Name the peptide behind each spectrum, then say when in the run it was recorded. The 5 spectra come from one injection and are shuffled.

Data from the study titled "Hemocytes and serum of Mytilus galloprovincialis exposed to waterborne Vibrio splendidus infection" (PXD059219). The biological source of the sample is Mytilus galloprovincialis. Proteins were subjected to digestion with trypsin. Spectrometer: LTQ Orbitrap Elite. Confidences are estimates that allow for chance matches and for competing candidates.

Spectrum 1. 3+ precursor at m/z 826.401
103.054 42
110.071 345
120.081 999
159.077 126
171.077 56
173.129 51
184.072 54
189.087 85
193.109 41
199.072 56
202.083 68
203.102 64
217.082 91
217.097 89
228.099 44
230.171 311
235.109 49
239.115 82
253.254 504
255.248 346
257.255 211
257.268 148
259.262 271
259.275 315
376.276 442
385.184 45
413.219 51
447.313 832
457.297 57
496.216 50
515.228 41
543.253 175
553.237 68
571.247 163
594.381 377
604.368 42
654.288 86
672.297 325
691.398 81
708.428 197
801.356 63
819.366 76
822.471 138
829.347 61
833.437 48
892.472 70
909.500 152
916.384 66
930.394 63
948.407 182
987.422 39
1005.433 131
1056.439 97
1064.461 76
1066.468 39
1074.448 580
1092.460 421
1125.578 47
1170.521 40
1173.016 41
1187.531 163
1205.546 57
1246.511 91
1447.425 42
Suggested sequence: SASSTHTFEGSIFSESNNFAK(+229.16) (near certain, 99%)
Marked peaks: 120.08: Imm-F, 447.31: y2, 1074.45: b11-H2O, 376.28: y1, 1092.46: b11, 594.38: y3, 110.07: Imm-H, 672.30: b7, 230.17: tag ion, 708.43: y4, 948.41: b9, 543.25: a6, 1187.53: b12-H2O, 571.25: b6, 909.50: y6, 822.47: y5, 1005.43: b10, 159.08: b2, 217.08: int(SE), 217.10: int(FS-H2O), 654.29: b7-H2O, 189.09: int(ST), 239.12: int(TH), 691.40: y4-NH3, 819.37: b8, 1064.46: a11, 892.47: y6-NH3, 553.24: b6-H2O, 202.08: int(SN), 801.36: b8-H2O, 930.39: b9-H2O, 1205.55: b12, 199.07: int(SE-H2O), 171.08: int(ST-H2O), 184.07: int(SN-H2O), 235.11: int(FS), 1125.58: y8, 228.10: b3-H2O, 515.23: int(HTFE), 987.42: b10-H2O
RT (min): 112.5

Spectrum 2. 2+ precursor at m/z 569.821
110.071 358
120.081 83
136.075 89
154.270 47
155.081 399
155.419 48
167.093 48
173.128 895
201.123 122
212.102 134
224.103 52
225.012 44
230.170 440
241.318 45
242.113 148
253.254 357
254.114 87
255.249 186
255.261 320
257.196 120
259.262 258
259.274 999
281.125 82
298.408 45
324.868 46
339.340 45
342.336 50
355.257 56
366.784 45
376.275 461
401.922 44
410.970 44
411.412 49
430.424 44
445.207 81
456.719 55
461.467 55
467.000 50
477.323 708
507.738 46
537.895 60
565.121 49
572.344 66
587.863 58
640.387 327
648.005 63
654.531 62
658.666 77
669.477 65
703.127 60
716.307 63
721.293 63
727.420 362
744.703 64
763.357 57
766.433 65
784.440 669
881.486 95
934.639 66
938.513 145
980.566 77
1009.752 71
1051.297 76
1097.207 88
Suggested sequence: TVGPGSYTK(+229.16) (near certain, 99%)
Marked peaks: 173.13: a2, 477.32: y2, 784.44: y5, 376.28: y1, 230.17: tag ion, 727.42: y4, 640.39: y3, 242.11: int(PGS), 938.51: y7, 212.10: int(GPG), 201.12: b2, 881.49: y6, 136.08: Imm-Y, 766.43: y5-H2O, 763.36: b8, 224.10: int(PGS-H2O)
RT (min): 55.4

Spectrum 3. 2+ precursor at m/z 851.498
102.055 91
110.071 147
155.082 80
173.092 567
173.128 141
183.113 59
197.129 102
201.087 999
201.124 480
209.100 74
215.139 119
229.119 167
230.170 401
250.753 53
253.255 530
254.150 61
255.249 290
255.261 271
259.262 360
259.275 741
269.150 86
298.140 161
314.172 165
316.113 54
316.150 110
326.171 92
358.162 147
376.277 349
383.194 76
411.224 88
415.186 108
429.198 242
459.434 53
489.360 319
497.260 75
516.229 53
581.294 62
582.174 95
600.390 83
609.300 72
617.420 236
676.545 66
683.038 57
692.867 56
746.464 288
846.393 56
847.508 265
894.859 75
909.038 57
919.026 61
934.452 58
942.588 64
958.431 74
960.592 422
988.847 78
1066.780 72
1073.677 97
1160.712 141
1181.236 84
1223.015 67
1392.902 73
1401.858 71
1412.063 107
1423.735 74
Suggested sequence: AELDISILTEQLK(+229.16) (near certain, 99%)
Marked peaks: 201.09: b2, 173.09: a2, 960.59: y6, 230.17: tag ion, 376.28: y1, 489.36: y2, 746.46: y4, 847.51: y5, 429.20: b4, 617.42: y3, 314.17: b3, 298.14: int(DIS-H2O), 358.16: int(ELD), 1160.71: y8, 316.15: int(DIS), 1073.68: y7, 102.06: Imm-E, 600.39: y3-NH3, 942.59: y6-H2O
RT (min): 164.7

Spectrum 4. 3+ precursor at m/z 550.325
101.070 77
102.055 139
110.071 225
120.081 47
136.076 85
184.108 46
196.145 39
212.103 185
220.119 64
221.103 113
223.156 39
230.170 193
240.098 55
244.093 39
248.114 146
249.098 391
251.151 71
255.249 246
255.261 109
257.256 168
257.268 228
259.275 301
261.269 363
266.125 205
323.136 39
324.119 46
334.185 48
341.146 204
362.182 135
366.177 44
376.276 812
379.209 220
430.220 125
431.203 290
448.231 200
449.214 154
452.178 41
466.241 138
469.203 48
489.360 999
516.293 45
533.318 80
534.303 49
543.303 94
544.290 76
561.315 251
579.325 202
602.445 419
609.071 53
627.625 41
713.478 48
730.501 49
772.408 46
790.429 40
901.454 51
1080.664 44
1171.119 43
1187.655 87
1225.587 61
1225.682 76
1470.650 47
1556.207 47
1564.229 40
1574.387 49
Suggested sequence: QHLSIPNEQIIK(+229.16) (near certain, 99%)
Marked peaks: 489.36: y2, 376.28: y1, 602.45: y3, 249.10: b2-NH3, 561.32: b5-H2O, 110.07: Imm-H, 379.21: b3, 266.13: b2, 341.15: int(PNE), 579.33: b5, 448.23: b4-H2O, 230.17: tag ion, 212.10: int(PN), 449.21: b4-NH3, 248.11: b2-H2O, 102.06: Imm-E, 466.24: b4, 362.18: b3-NH3, 101.07: a1, 251.15: int(HL), 901.45: b8-H2O, 730.50: y4, 469.20: int(PNEQ), 713.48: y4-NH3, 184.11: int(PN-CO), 772.41: b7-H2O, 244.09: int(NE), 223.16: int(HL-CO), 323.14: int(PNE-H2O)
RT (min): 91.0

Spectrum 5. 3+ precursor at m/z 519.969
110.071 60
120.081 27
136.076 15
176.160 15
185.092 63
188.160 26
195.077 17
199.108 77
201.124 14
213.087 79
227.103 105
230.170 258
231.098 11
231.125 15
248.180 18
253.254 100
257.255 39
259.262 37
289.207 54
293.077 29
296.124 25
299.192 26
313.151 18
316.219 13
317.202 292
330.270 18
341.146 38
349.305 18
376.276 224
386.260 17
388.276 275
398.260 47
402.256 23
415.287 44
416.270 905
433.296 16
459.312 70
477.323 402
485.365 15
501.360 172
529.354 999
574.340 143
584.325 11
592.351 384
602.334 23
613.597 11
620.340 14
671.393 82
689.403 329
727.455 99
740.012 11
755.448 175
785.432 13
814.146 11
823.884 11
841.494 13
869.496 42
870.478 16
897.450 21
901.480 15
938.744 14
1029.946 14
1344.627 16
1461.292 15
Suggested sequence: (+229.16)-SVIPENPDTK(+229.16) (near certain, 99%)
Marked peaks: 529.35: b3, 416.27: b2, 477.32: y2, 592.35: y3, 689.40: y4, 317.20: b1, 388.28: a2, 230.17: tag ion, 376.28: y1, 755.45: b5, 501.36: a3, 574.34: y3-H2O, 227.10: int(PE), 727.46: a5, 671.39: y4-H2O, 213.09: int(PD), 199.11: int(PE-CO), 459.31: y2-H2O, 185.09: int(PD-CO), 289.21: a1, 398.26: b2-H2O, 869.50: b6, 341.15: int(PEN), 785.43: y5-H2O, 841.49: a6
RT (min): 87.6